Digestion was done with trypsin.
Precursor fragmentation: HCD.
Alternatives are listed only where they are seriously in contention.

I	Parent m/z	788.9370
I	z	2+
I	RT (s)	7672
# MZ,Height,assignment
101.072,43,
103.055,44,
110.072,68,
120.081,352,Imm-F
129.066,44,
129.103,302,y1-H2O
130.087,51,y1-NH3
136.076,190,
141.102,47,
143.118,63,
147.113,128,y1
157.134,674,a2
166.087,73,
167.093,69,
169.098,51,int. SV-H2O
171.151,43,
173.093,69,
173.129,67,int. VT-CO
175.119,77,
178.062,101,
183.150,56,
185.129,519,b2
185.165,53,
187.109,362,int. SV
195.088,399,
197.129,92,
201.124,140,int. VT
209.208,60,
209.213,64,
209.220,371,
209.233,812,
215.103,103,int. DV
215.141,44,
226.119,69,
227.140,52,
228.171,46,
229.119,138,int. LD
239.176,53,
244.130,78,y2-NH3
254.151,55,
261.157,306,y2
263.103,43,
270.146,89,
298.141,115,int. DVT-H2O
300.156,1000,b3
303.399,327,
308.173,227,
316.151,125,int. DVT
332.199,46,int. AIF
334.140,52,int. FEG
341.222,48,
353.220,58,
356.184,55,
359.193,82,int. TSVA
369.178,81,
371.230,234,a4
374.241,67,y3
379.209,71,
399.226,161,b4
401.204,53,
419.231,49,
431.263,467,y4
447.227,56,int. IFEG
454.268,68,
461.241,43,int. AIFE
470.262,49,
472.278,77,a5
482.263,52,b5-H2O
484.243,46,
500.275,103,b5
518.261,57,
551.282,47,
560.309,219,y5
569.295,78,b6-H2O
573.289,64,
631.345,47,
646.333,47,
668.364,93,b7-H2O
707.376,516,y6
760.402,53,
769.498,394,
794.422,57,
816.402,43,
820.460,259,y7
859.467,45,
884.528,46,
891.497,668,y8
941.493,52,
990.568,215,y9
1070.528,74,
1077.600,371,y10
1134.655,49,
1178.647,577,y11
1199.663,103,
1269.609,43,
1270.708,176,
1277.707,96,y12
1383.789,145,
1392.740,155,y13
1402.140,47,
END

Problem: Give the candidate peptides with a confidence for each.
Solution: ALDVTSVAIFEGINK
Estimated probability: 0.99

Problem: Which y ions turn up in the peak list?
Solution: y1, y2, y3, y4, y5, y6, y7, y8, y9, y10, y11, y12 and y13.

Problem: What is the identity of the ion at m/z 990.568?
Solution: Ion y9 is the peak at m/z 990.568: the last 9 residues (VAIFEGINK), charge 1+.

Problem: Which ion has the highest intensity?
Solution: The ion b3 gives the peak at m/z 300.156; it corresponds to the first 3 residues (ALD), charge 1+.

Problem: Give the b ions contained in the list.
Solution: b2, b3, b4 and b5.